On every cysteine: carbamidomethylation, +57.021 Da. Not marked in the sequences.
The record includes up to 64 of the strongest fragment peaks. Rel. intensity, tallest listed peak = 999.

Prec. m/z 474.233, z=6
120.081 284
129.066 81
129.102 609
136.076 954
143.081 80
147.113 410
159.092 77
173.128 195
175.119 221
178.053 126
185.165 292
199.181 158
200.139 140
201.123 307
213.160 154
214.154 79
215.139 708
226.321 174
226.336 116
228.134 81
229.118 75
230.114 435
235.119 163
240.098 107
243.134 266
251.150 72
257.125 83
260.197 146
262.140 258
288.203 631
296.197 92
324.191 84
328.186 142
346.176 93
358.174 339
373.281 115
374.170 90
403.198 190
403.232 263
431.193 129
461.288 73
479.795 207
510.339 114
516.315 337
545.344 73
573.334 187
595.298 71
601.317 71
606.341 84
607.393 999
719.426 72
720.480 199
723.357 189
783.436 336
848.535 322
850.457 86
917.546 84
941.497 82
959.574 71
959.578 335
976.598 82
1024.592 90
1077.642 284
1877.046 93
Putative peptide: VLDAPGGGSMLVMEHLDMHHLSSHAAK, 0.60
Neutral mass: 2839.354 Da
Ions assigned:
120.081 284 n/a
129.066 81 n/a
129.102 609 y1-18
136.076 954 n/a
143.081 80 n/a
147.113 410 y1
159.092 77 n/a
173.128 195 n/a
175.119 221 n/a
178.053 126 n/a
185.165 292 a2
199.181 158 n/a
200.139 140 y2-18
201.123 307 y2-17
213.160 154 b2
214.154 79 n/a
215.139 708 n/a
226.321 174 n/a
226.336 116 n/a
228.134 81 n/a
229.118 75 n/a
230.114 435 n/a
235.119 163 n/a
240.098 107 n/a
243.134 266 n/a
251.150 72 n/a
257.125 83 n/a
260.197 146 n/a
262.140 258 n/a
288.203 631 n/a
296.197 92 n/a
324.191 84 n/a
328.186 142 b3
346.176 93 n/a
358.174 339 n/a
373.281 115 n/a
374.170 90 n/a
403.198 190 n/a
403.232 263 n/a
431.193 129 n/a
461.288 73 n/a
479.795 207 n/a
510.339 114 n/a
516.315 337 n/a
545.344 73 n/a
573.334 187 n/a
595.298 71 n/a
601.317 71 n/a
606.341 84 n/a
607.393 999 n/a
719.426 72 n/a
720.480 199 n/a
723.357 189 n/a
783.436 336 n/a
848.535 322 n/a
850.457 86 y8
917.546 84 n/a
941.497 82 n/a
959.574 71 n/a
959.578 335 n/a
976.598 82 n/a
1024.592 90 n/a
1077.642 284 n/a
1877.046 93 n/a

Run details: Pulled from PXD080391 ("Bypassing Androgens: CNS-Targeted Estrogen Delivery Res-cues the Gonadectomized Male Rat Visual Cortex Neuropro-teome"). Derived from Rattus norvegicus. Sample details: strain: Brown Norway; material: visual cortex; treatment: orchiectomy. Protein digestion was performed with trypsin. The measurements were made on Orbitrap Exploris 480.